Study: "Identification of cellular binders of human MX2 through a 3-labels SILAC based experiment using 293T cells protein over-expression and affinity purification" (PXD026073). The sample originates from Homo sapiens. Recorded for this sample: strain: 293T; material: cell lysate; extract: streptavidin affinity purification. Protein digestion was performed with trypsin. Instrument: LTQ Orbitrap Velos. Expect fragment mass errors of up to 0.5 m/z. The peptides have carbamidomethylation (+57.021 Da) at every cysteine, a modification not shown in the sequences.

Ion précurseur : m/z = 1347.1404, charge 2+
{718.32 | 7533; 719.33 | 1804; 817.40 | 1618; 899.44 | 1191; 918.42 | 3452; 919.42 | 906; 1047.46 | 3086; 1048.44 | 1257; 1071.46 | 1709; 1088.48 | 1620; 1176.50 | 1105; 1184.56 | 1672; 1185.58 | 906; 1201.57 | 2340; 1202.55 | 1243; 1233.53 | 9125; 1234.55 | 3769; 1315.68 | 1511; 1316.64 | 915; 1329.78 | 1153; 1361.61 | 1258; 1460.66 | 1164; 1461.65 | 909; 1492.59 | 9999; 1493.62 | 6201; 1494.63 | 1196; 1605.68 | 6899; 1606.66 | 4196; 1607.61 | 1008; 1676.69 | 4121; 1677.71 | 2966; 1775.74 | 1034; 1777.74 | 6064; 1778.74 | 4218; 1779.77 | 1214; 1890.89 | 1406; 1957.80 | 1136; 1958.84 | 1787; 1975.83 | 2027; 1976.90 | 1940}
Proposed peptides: not identified